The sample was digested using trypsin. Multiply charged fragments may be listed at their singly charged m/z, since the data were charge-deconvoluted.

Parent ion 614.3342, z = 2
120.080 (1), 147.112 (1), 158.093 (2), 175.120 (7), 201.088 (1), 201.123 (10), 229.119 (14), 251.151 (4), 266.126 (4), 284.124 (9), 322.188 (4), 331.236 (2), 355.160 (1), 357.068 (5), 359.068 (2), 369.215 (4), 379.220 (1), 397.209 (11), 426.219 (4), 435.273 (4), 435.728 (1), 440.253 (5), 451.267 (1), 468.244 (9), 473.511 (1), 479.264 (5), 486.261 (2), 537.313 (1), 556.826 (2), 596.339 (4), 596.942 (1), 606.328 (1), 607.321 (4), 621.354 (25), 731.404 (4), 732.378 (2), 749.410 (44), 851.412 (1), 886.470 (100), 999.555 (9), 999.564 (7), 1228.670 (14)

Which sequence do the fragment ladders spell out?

Precursor m/z = 614.3342, charge = 2+, neutral mass = 1226.654 Da.

Starting from water plus a proton (19.018), the y series reads from the C-terminus:
y1 175.120: +156.102 = R
y2 322.188: +147.068 = F
y3 435.273: +113.085 = L/I
y4 621.354: +186.081 = W
y5 749.410: +128.056 = Q
y6 886.470: +137.060 = H
y7 999.555: +113.085 = L/I
Last y ion to MH+: 228.11 = possibly D + L/I, or E + V, or M + P (order not shown)

The b series is read from the N-terminus and starts from a proton (1.007):
b2 229.119: +228.112 = possibly D + L/I, or E + V, or M + P (order not shown)
b4 479.264: +250.145 = possibly H + L/I (order not shown)
b5 607.321: +128.057 = Q

That gives <gap 228.112>LHQWLFR; these steps do not settle the rest. Any L could be I.

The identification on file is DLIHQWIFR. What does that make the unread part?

The gap of 228.112 is DL, calculated 228.111.
Total: 1226.656 Da calculated, 1226.654 Da from the precursor.

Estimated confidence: very strong, 99%
Peak assignments: 120.080 imm F; 158.093 y1-NH3; 175.120 y1; 201.123 a2; 229.119 b2; 251.151 internal IH; 266.126 internal HQ; 322.188 y2; 397.209 b6^2+; 435.273 y3; 451.267 a4; 479.264 b4; 556.826 y8^2+; 607.321 b5; 621.354 y4; 732.378 y5-NH3; 749.410 y5; 886.470 y6; 999.555 y7